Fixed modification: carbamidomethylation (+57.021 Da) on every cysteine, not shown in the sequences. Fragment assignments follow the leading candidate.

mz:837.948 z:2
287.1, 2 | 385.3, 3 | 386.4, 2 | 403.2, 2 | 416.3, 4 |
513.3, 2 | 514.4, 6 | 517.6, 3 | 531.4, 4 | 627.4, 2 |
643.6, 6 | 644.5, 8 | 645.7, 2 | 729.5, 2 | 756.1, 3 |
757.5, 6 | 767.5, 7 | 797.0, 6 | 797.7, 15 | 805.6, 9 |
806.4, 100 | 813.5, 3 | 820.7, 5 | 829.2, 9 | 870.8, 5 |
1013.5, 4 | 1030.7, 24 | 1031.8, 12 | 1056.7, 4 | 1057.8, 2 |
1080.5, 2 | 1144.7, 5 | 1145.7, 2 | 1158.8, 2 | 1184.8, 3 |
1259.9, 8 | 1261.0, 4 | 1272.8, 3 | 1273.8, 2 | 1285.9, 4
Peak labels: 531.4: y4, 644.5: y5 +L, 757.5: y6 +L, 1030.7: y8 +WS, 1158.8: y9 +K, 1259.9: y10 +T, 287.1: b2 +(+26.02)-M(+15.99)L, 416.3: b3 +E, 1144.7: b9, 1272.8: b10 +Q, 385.3: y3-H2O, 513.3: y4-H2O, 514.4: y4-NH3, 627.4: b5-H2O, 813.5: b6-H2O, 829.2: prec-H2O++, 645.7: y5 isotope, 1031.8: y8 isotope, 1145.7: b9 isotope, 1261.0: y10 isotope, 1273.8: b10 isotope
ID: (+26.02)-M(+15.99)LETKWSLLQQQK (highly likely, 85%)
Modifications: an acetaldehyde adduct on the N-terminus and oxidation on M1
Calculated mass: 1673.8811 Da
Explained intensity: 38%
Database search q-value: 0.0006
Source protein: Keratin, type II cytoskeletal 8 (KRT8, P05787)
Protein's organism: Homo sapiens
Order taken from the database: M1-L2, W6-S7, Q11-K13

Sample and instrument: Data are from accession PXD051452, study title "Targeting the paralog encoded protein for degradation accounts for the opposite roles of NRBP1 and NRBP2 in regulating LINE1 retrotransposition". Species: Homo sapiens. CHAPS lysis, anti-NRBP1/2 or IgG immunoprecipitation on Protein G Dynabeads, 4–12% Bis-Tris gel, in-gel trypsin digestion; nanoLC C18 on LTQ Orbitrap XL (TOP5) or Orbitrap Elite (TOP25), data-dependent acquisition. Sample details: strain: MCF-7; material: cells; extract: immunoprecipitate, in-gel trypsin digest. Digestion of the proteins employed trypsin. Fragment masses are of low resolution, good to about 0.5 m/z.